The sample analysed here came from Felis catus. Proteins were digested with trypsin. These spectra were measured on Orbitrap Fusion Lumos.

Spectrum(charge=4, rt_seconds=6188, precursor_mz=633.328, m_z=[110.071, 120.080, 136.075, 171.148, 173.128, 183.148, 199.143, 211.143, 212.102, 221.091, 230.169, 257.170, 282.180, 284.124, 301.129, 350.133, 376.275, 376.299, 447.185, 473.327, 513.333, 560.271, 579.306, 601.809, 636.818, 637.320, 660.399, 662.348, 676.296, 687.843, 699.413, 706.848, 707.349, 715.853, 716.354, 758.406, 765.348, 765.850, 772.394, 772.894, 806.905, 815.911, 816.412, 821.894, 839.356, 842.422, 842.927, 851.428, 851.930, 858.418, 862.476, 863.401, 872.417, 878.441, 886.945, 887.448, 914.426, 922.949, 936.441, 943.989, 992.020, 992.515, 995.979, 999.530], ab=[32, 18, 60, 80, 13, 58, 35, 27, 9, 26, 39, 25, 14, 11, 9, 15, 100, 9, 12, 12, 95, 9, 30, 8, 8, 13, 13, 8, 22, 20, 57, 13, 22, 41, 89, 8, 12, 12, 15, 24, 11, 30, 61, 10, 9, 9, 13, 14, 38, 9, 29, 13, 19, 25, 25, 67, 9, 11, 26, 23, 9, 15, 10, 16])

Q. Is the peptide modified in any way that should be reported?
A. Yes, modified as follows: a TMT 6/10/11-plex tag on K21.

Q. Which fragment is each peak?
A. 376.275 y1 +K(tmt), 513.333 y2 +H, 257.170 y2++, 699.413 y3 +W, 862.476 y4 +Y, 999.530 y5 +H, 579.306 y7++ +GT, 636.818 y8++ +D, 715.853 y10++ +GT, 772.394 y11++ +L, 815.911 y12++ +S, 851.428 y13++ +A, 886.945 y14++ +A, 992.020 y16++ +PI, 199.143 b2 +VV, 758.406 b7, 706.848 y10-H2O++, 806.905 y12-H2O++, 842.422 y13-H2O++, 878.441 y14-NH3++, 171.148 a2, 183.148 internal PI-CO, 211.143 internal PI, 221.091 internal YG, 282.180 internal PIA, 284.124 internal GEP, 301.129 internal HY, 350.133 internal YGE, 447.185 internal YGEP, 110.071 immonium H, 136.075 immonium Y, 230.169 whole tag, 637.320 y8++ M+1, 707.349 y10-H2O++ M+1, 772.894 y11++ M+1, 842.927 y13-H2O++ M+1, 992.515 y16++ M+1

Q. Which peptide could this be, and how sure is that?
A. VVYGEPIAASLGTDGTHYWHK(tmt) 99%

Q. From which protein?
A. Amidohydrolase-related domain-containing protein (DPYS, A0ABI7YJM2), residues 283 to 303.

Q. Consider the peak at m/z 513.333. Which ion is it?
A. m/z: 513.333 | Ion: y2 | Description: the last 2 residues (HK), charge 1+

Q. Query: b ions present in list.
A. b2 and b7.